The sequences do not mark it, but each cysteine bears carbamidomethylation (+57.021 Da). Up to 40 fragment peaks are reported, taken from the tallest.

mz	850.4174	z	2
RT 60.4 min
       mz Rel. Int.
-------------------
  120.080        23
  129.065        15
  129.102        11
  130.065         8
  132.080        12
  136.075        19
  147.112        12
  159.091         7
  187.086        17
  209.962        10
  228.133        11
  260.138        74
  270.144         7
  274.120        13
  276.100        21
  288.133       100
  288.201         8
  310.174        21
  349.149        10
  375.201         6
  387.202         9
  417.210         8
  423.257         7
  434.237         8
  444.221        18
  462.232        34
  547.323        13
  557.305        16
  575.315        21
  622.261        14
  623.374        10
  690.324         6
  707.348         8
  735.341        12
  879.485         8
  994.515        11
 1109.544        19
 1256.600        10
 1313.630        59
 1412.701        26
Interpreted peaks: y1 +K = 147.112, y2 +Y = 310.174, y3 +I = 423.257, y5 +SL = 623.374, y7 +QQ = 879.485, y8 +D = 994.515, y9 +D = 1109.544, y10 +F = 1256.600, y11 +G = 1313.630, y12 +V = 1412.701, b2 +TW = 288.133, b3 +V = 387.202, b4 +G = 444.221, y1-H2O = 129.102, a2 = 260.138, imm(F) = 120.080, imm(Y) = 136.075, imm(W) = 159.091
Match: TWVGFDDQQSLIYK, probability 0.99
Molecular formula: C79H114N18O24
Monoisotopic mass: 1698.8253 Da
Residues whose order the peaks leave open: T1-W2, S10-L11

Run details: Sample origin: Actinia fragacea. Recorded for this sample: extract: SDT buffer protein extract, trypsin digest. Cleaved with trypsin. MS used: Q Exactive HF.